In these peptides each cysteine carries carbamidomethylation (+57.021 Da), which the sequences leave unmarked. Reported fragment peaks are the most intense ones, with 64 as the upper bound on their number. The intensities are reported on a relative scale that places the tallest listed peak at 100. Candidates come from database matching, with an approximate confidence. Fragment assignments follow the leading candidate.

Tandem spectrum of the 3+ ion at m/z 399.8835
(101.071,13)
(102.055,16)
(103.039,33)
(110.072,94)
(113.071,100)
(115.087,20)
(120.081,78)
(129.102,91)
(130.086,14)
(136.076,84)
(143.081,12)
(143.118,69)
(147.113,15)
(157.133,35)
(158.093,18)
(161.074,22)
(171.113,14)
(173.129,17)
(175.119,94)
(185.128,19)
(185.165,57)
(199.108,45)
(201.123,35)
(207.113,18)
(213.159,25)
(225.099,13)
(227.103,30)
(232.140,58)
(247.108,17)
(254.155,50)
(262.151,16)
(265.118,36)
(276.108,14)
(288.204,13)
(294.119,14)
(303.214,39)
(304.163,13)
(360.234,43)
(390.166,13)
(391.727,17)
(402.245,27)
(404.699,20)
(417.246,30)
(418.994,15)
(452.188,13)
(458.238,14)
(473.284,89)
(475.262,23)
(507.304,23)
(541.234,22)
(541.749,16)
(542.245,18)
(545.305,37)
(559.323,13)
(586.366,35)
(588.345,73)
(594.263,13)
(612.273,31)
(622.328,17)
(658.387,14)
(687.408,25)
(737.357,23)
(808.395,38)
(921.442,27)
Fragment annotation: 175.119 = y1 | 288.204 = y2 | 402.245 = y3 | 473.284 = y4 | 586.366 = y5 | 541.234 = b6 | 612.273 = b7 | 158.093 = y1-NH3 | 452.188 = b5-H2O | 594.263 = b7-H2O | 110.072 = immonium H
Likeliest peptide: HTGSSAALANIR, probability 0.99
Molecular formula: C49H84N18O17 | Calculated mass: 1196.6262 Da | Share of listed intensity explained: 22% | Backbone bonds with an ion: 6 of 11 | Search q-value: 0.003 | Observed mass: 1196.629 Da

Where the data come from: Proteins were subjected to digestion with trypsin. Precursors were fragmented using HCD; instrument: Q Exactive HF.